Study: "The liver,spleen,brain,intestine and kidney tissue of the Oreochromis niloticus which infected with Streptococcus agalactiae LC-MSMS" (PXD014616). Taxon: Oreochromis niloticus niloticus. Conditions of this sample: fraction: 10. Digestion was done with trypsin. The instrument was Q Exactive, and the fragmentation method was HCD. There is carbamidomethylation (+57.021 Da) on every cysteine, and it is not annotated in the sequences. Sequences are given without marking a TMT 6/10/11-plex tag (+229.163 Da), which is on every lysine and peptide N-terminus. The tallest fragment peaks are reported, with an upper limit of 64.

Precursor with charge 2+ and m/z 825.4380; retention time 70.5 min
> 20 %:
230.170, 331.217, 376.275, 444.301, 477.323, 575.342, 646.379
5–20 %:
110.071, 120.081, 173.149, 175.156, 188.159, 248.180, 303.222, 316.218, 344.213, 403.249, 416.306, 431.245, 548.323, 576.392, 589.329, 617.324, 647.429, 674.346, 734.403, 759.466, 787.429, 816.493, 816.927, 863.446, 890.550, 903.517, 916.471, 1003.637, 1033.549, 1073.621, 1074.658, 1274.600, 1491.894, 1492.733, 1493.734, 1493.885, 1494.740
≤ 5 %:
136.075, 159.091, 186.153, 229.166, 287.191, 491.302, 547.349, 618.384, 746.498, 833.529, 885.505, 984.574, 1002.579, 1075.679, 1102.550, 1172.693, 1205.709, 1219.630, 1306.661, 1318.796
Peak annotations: 376.28 y1 +K, 491.30 y2 +D, 548.32 y3 +G, 734.40 y4 +W, 863.45 y5 +E, 1033.55 y7 +GL, 1219.63 y8 +W, 1306.66 y9 +S, 344.21 b1 +N, 431.25 b2 +S, 617.32 b3 +W, 674.35 b4 +G, 787.43 b5 +L, 916.47 b6 +E, 1102.55 b7 +W, 1274.60 b9 +GD, 316.22 a1, 403.25 a2, 589.33 a3, 816.93 prec-NH3 2+, 159.09 imm(W), 230.17 whole tag
Proposed peptides: {"NSWGLEWGDK": "firm, 99%"}
Modifications: only the fixed ones; Elemental formula: C70[13C]8H114N16[15N]2O21; Calculated mass: 1648.8615 Da; Precursor error: -0.0 ppm; Backbone bonds with an ion: 9 of 9; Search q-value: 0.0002; Precursor neutral mass: 1648.861 Da; Residues whose order the peaks leave open: none